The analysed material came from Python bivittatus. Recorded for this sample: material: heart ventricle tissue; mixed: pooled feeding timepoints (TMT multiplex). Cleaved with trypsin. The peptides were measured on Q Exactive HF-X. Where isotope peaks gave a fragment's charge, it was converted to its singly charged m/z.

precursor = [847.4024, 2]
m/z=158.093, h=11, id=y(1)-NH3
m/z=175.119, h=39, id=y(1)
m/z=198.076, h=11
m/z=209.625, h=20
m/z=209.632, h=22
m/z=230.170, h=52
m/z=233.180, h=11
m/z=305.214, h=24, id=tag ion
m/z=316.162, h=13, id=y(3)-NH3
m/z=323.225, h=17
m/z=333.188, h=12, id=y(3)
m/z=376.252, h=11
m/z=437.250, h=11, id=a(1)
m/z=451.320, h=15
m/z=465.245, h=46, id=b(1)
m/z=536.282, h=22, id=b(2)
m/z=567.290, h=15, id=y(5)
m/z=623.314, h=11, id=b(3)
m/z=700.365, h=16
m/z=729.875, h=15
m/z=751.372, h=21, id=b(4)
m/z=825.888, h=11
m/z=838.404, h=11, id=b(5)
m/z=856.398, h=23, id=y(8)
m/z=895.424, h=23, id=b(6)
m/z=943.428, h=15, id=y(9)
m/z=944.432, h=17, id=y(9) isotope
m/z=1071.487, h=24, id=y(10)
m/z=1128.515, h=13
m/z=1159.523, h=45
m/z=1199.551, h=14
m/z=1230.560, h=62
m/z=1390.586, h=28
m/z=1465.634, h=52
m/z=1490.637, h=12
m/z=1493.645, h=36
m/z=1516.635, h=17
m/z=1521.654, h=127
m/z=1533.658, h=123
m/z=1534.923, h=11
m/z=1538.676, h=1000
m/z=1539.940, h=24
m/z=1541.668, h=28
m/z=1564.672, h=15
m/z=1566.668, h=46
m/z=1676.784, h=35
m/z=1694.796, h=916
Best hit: [TMTpro]-C[Carbamidomethyl]ASQSGMTAYGTR (very likely)
Mods: a TMTpro tag on the N-terminus and carbamidomethylation on C1
Formula: C62[13C]7H113N19[15N]2O24S2
Calculated mass: 1692.7884 Da
Precursor error: +1.1 ppm
Explained intensity: 11%
Cleavages seen: 9 of 12
Organism: Python bivittatus
Observed mass: 1692.790 Da